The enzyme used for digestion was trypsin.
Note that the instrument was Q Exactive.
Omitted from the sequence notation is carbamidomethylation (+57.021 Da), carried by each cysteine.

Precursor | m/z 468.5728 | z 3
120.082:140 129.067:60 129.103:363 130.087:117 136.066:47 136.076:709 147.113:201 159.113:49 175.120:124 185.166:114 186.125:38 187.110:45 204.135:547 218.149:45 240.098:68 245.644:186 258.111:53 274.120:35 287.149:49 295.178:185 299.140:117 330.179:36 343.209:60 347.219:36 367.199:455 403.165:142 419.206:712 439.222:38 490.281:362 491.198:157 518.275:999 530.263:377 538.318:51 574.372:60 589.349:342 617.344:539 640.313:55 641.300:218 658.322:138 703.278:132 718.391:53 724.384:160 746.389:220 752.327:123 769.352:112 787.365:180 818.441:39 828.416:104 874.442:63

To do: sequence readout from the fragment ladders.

Precursor m/z 468.5728 at 3+ works out to 1402.697 Da neutral mass.

Here is the y series, read from the C-terminus and starting from water plus a proton (19.018):
y1 147.113: +128.095 = K
y2 204.135: +57.022 = G
y3 367.199: +163.064 = Y
y4 530.263: +163.064 = Y
y5 658.322: +128.059 = Q
y6 787.365: +129.043 = E
Gap from the last y ion to MH+: 616.34 = an unassigned stretch

b ladder from the N-terminus, baseline proton = 1.007:
b ion 419.206: +418.199 = an unassigned stretch
b ion 518.275: +99.069 = V
b ion 617.344: +99.069 = V
b ion 746.389: +129.045 = E
b ion 874.442: +128.053 = Q

Putting the steps together: [418.199]VVEQYYGK. This is not a full sequence.

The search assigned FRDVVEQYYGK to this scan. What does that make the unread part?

FRD accounts for the 418.199 gap (calc. 418.196).
Total: 1402.688 Da calculated, 1402.697 Da from the precursor.

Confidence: near certain
Explained peaks:
ion	m/z
b_4	518.275
b_3	419.206
imm. Y	136.076
y_2	204.135
b_5	617.344
y_3	367.199
y_4	530.263
y_1-H2O	129.103
a_4	490.281
a_5	589.349
b_6	746.389
y_5-NH3	641.300
y_1	147.113
y_6	787.365
imm. F	120.082
y_5	658.322
y_1-NH3	130.087
y_6-H2O	769.352
int EQ-H2O	240.098
b_7	874.442
a_6	718.391
int EQ	258.111
b_2-NH3	287.149
y_2-NH3	187.110
y_2-H2O	186.125